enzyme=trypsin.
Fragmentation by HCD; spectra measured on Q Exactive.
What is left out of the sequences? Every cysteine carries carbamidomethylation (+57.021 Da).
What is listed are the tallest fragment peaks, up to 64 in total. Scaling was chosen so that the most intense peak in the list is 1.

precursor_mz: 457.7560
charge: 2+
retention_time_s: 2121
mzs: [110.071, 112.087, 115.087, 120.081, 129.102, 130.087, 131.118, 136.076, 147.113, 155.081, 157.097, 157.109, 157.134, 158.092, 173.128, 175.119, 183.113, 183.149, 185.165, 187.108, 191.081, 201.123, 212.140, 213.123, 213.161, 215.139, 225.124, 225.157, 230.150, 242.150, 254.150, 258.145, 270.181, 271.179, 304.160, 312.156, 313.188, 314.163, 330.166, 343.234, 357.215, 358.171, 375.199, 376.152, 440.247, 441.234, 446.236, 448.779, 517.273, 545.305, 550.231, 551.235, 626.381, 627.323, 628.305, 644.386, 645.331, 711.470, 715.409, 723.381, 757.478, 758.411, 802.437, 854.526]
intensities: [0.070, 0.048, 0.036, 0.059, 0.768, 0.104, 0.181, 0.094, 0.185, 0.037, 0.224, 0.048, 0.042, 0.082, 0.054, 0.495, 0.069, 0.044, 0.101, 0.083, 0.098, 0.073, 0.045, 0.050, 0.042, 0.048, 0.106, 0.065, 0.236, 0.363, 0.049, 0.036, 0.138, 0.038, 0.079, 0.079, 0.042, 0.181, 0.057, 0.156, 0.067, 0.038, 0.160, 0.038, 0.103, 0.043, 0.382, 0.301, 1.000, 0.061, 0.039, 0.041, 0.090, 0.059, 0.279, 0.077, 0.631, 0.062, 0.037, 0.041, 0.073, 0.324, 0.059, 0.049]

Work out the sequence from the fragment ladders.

Given a precursor m/z of 457.7560 and a charge of 2+, the neutral mass equals 913.497 Da.

y ladder, read from the C-terminal end, beginning with water plus a proton (19.018):
y1 175.119: +156.101 = R
y2 304.160: +129.041 = E
y3 375.199: +71.039 = A
y4 446.236: +71.037 = A
y5 517.273: +71.037 = A
y6 645.331: +128.058 = Q
y7 758.411: +113.080 = L/I
MH+ minus the last y ion: 156.09 = perhaps R, or G + V (order unknown)

b ions: N-terminus first, starting mass one proton (1.007):
b ion 157.097: +156.090 = perhaps R, or G + V (order unknown)
b ion 270.181: +113.084 = L/I

The steps fix <gap 156.090>LQAAAER, where a mass stands for residues that they leave open. Mass does not tell L from I, so L stands for either.

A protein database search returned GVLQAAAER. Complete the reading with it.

156.090: GV, 156.090 by calculation
Calculated mass 913.498 Da; observed 913.497 Da.

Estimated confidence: 99%
Peak annotations: 175.119 is y1, 304.160 is y2, 375.199 is y3, 446.236 is y4, 517.273 is y5, 645.331 is y6, 758.411 is y7, 157.097 is b2, 270.181 is b3, 157.109 is y1-H2O, 158.092 is y1-NH3, 358.171 is y3-NH3, 627.323 is y6-H2O, 628.305 is y6-NH3, 314.163 is y6-H2O²⁺, 129.102 is a2, 185.165 is internal VL-CO, 213.161 is internal VL, 242.150 is internal LQ, 313.188 is internal LQA, 112.087 is imm(R-NH3)